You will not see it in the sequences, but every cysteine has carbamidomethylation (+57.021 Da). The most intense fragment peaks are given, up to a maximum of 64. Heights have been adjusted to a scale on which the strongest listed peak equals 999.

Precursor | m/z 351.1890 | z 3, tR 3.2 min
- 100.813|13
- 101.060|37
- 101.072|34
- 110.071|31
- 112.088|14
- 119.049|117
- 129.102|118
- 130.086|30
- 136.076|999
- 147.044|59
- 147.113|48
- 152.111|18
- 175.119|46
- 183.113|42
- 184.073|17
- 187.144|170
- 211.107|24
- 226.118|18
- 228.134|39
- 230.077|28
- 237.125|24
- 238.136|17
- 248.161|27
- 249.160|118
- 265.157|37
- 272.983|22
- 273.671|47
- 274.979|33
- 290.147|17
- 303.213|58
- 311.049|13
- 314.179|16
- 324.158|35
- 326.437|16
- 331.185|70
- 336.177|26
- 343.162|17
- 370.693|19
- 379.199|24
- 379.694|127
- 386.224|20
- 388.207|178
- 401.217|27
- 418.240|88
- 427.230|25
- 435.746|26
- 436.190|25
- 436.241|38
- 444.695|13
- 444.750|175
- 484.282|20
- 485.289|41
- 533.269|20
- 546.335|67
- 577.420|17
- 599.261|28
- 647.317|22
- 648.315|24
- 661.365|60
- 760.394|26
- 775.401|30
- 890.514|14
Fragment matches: y1 = 147.113, y2 = 303.213, y2^2 = 152.111, y3 = 418.240, y4 = 546.335, y4^2 = 273.671, y5 = 661.365, y5^2 = 331.185, y6 = 775.401, y6^2 = 388.207, y7^2 = 444.750, y1-H2O = 129.102, y1-NH3 = 130.086, y3-NH3 = 401.217, y4-NH3^2 = 265.157, y6-H2O^2 = 379.199, y6-NH3^2 = 379.694, y7-H2O^2 = 435.746, y7-NH3^2 = 436.241, a2 = 249.160, int. LN = 228.134, int. ND = 230.077, int. LND = 343.162, imm(R-NH3) = 112.088, imm(Y) = 136.076
Assignment: YLNDKDRK
ID confidence: 0.99
Mods: none
Precursor mass error: -0.6 ppm
Bonds covered: 7 of 7
Protein: Angiotensinogen (ANGT, B5X4A7)
Taxon: Salmo salar

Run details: The analysed material came from Salmo salar. Digestion protease: trypsin. Instrument and fragmentation method: Q Exactive, HCD.